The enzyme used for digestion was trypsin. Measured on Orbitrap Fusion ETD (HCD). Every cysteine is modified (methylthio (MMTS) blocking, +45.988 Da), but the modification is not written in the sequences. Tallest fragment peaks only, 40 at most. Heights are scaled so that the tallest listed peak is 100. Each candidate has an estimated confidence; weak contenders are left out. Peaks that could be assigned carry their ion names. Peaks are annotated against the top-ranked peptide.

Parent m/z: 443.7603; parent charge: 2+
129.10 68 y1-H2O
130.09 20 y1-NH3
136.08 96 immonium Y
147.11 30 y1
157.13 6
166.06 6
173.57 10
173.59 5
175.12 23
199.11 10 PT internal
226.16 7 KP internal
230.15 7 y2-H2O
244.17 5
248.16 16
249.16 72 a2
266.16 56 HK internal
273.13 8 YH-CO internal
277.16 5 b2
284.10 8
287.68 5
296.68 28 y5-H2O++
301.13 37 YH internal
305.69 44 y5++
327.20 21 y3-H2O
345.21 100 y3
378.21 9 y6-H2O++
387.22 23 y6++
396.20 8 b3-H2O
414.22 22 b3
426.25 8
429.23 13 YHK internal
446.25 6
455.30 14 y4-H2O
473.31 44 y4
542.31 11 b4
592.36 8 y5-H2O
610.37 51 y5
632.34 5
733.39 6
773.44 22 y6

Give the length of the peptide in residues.
Residues: 7.

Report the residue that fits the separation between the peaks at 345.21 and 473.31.
Difference 128.10, in line with lysine (K) (residue mass 128.09).

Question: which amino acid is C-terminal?
It is lysine (K).

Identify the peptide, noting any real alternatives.
LYHKPTK
Estimated probability: 99%
Alternative assignments: nothing close

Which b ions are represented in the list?
b2, b3 and b4.

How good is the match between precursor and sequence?
m/z calculated: 443.7609. Resulting error: -1.3 ppm.

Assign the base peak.
Ion: y3. m/z: 345.21. Corresponds to the last 3 residues (PTK), charge 1+.

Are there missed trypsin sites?
No, none.